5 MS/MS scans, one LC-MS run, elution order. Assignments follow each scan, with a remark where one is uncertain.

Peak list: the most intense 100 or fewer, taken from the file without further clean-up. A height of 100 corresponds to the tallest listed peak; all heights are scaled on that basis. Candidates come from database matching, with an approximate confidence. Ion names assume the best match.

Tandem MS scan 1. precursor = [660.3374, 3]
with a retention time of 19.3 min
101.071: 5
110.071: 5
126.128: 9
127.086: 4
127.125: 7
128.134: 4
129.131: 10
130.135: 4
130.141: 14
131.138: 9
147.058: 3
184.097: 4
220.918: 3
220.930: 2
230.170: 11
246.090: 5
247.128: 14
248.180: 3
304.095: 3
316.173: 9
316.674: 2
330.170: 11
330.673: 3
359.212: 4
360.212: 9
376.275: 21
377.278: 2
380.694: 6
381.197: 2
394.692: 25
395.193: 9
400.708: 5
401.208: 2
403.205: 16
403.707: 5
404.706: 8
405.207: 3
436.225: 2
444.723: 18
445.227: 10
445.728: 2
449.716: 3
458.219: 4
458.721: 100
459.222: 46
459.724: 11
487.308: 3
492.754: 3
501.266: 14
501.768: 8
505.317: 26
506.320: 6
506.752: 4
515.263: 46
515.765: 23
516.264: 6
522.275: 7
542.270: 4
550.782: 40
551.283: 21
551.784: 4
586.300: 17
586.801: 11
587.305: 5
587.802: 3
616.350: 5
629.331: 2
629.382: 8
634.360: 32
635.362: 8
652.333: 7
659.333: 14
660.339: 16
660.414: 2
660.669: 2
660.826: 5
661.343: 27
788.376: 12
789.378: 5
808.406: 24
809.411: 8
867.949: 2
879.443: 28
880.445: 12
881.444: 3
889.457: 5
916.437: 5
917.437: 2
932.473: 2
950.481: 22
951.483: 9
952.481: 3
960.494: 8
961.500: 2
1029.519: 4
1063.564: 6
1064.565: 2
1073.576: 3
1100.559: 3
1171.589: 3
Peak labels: nothing assigned
Peptide call: not identified

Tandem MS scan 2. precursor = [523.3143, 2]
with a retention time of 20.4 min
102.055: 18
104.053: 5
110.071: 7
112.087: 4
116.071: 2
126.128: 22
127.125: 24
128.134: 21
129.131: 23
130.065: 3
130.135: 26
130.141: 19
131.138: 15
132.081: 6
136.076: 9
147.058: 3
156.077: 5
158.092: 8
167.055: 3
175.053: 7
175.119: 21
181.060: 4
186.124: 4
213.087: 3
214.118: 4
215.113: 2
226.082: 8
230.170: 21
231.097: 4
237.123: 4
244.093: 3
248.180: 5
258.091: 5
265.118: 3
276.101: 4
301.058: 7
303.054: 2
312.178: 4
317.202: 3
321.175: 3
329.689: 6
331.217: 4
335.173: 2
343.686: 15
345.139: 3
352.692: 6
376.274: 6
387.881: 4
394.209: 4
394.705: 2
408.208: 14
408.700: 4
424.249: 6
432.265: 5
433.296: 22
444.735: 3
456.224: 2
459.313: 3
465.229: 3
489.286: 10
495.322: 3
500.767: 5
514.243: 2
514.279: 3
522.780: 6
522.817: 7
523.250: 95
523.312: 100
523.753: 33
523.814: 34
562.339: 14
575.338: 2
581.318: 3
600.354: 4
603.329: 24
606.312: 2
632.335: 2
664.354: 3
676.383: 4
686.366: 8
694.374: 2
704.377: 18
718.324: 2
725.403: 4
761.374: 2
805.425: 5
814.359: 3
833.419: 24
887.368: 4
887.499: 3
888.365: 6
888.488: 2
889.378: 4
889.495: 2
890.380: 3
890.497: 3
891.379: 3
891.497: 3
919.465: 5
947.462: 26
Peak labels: nothing assigned
Peptide call: not identified

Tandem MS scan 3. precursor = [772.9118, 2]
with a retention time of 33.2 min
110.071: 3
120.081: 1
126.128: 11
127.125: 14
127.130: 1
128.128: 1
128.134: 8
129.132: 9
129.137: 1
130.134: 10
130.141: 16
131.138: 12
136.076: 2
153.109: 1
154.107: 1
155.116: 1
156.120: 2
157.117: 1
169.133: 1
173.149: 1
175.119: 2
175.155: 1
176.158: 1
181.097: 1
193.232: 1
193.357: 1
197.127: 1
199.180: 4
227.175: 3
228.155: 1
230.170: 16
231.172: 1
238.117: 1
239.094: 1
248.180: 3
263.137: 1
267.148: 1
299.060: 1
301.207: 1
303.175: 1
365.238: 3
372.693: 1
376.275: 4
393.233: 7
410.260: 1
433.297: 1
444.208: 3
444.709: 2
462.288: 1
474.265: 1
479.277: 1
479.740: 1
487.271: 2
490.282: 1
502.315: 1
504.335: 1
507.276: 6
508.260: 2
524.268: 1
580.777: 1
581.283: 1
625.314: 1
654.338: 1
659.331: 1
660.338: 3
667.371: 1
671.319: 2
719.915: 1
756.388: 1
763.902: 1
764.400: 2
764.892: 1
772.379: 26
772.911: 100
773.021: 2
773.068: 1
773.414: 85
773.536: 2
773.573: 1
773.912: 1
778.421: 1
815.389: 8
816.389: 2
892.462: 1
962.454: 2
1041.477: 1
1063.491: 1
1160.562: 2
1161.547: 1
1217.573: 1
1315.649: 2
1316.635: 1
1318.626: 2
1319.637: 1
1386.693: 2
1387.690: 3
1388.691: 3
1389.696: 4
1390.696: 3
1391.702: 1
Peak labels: nothing assigned
Peptide call: no reliable match

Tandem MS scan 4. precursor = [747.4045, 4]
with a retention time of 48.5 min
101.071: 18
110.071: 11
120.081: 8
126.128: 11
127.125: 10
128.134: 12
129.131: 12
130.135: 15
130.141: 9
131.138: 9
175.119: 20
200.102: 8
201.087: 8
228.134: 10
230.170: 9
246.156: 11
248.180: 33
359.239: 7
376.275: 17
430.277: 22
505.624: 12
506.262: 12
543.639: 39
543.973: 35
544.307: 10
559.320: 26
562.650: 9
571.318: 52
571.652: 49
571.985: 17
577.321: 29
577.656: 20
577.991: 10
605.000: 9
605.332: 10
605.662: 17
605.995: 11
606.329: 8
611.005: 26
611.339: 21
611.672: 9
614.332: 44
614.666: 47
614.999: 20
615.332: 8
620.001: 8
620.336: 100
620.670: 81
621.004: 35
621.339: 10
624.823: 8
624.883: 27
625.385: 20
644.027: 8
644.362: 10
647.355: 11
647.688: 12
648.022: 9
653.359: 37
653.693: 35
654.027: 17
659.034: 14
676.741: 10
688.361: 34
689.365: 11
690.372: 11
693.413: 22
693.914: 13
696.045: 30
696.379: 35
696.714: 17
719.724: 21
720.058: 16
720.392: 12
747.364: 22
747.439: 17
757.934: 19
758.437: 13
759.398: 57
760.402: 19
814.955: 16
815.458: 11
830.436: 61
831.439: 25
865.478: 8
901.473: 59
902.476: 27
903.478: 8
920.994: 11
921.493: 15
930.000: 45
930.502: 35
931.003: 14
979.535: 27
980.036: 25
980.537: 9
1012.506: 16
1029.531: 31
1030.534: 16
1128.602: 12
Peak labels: nothing assigned
Peptide call: unassigned

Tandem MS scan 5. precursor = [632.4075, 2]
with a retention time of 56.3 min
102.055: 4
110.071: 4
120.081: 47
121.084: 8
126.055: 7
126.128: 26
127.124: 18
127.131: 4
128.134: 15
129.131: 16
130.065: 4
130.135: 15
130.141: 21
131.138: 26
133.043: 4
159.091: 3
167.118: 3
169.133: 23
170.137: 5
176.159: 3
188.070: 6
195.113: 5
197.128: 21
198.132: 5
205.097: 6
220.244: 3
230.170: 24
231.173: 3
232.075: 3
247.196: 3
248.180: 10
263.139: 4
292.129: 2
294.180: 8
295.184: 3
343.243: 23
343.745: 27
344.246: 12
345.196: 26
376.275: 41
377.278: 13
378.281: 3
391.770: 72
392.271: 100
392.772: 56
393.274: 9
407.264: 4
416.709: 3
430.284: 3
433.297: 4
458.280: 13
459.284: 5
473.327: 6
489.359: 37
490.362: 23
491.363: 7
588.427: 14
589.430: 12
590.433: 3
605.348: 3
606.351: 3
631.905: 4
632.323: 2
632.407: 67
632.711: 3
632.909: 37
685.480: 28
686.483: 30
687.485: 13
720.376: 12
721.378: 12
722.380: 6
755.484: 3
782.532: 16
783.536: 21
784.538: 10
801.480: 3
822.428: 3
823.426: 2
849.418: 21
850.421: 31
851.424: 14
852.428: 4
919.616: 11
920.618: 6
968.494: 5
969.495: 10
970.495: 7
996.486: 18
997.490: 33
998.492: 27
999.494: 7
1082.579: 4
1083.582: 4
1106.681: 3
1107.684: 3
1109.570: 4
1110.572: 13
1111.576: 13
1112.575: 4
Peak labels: 376.28 -> y1 +K(tmt); 433.30 -> y2 +G; 919.62 -> y6; 345.20 -> b1 +(tmt)-D; 458.28 -> b2 +I; 430.28 -> a2; 632.41 -> precursor++; 120.08 -> imm(F); 230.17 -> cleaved tag; 126.13 -> tag reporter; 127.12 -> tag reporter; 127.13 -> tag reporter; 128.13 -> tag reporter; 129.13 -> tag reporter; 130.14 -> tag reporter; 130.14 -> tag reporter; 131.14 -> tag reporter; 121.08 -> imm(F) 13C; 231.17 -> cleaved tag 13C; 377.28 -> y1 13C; 378.28 -> y1 13C2; 459.28 -> b2 13C; 632.91 -> precursor++ 13C; 920.62 -> y6 13C
Peptide call: (tmt)-DILFLGK(tmt)
Confidence in the match: 60%

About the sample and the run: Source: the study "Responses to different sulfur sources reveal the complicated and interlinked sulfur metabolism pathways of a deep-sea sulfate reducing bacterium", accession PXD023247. Derived from Oceanidesulfovibrio marinus. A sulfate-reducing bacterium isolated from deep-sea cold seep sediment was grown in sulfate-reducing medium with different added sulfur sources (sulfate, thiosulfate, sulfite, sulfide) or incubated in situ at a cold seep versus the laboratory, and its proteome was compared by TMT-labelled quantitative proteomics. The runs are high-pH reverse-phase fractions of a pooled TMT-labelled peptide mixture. Experimental condition: run type: fraction series; strain: CS1; material: cells. Digestion enzyme: trypsin. Fragmentation: HCD; instrument: Q Exactive Plus.